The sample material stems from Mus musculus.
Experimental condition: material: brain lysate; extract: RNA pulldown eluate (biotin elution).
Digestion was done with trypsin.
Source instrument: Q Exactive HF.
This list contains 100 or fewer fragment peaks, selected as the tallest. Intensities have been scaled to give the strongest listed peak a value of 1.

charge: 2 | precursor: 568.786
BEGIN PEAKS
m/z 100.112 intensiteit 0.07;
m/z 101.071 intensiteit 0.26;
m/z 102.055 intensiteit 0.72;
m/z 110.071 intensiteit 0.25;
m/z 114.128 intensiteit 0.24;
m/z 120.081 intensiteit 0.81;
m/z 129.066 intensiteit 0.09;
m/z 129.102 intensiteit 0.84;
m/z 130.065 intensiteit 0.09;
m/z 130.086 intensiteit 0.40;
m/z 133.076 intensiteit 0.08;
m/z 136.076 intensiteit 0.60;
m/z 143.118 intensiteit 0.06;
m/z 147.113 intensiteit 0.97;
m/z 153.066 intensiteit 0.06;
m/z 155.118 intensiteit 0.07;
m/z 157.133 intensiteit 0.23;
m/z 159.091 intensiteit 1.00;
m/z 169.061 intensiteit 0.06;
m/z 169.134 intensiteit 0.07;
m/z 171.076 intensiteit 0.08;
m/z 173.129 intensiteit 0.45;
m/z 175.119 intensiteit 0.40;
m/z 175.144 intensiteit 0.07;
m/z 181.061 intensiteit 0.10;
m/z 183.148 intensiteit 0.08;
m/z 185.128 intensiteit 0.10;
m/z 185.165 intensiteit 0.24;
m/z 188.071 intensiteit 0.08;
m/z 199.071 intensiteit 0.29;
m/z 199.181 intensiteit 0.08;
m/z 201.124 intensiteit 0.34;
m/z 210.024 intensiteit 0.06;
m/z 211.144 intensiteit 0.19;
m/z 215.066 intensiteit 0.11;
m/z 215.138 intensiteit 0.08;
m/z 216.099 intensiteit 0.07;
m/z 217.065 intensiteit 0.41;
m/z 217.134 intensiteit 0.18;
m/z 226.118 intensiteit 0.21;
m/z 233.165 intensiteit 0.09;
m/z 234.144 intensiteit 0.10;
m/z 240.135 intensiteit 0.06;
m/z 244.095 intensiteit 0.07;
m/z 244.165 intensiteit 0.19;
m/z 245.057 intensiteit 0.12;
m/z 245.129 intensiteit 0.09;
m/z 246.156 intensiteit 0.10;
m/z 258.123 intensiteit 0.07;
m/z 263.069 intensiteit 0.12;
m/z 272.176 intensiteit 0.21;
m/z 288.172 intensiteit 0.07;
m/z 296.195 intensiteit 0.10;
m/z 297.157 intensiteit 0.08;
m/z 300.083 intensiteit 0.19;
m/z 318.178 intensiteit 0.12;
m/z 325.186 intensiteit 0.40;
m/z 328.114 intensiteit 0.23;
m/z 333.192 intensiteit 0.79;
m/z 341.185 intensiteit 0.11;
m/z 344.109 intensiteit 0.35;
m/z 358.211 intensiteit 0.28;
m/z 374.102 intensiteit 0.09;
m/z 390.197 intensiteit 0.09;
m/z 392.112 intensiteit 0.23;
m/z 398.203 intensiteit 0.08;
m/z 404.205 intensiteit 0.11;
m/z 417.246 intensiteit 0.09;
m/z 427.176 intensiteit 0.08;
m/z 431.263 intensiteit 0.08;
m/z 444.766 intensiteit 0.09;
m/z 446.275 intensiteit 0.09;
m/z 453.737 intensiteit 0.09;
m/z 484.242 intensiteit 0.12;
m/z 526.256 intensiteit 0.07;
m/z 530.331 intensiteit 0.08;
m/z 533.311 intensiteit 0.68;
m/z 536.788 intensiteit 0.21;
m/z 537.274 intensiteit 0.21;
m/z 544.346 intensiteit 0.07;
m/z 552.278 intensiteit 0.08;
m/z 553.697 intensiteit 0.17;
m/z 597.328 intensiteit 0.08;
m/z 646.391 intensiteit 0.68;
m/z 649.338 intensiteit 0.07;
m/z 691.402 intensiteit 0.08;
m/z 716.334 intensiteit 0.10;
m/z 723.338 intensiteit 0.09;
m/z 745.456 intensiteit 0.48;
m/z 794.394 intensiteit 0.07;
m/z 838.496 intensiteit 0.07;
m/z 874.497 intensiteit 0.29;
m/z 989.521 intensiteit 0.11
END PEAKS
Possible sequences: {"M[Oxidation]N[Deamidated]EVISLWK": 0.99}
PTMs: oxidation on M1 and deamidation on N2; Chemical formula: C51H81N11O16S; Explained intensity: 43%; Cleavages seen: 8 of 8; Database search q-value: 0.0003; Protein's organism: Mus musculus; Observed mass: 1135.557 Da; Residues whose order the peaks leave open: none
Matched peaks: {"102.055": "immonium E", "129.102": "y1-H2O", "130.086": "y1-NH3", "147.113": "y1", "159.091": "immonium W", "199.071": "b2-CH4SO", "245.057": "b2-H2O", "263.069": "b2", "328.114": "b3-CH4SO", "333.192": "y2", "374.102": "b3-H2O", "392.112": "b3", "446.275": "y3", "533.311": "y4", "536.788": "precursor-CH4SO²⁺", "646.391": "y5", "745.456": "y6", "874.497": "y7", "989.521": "y8"}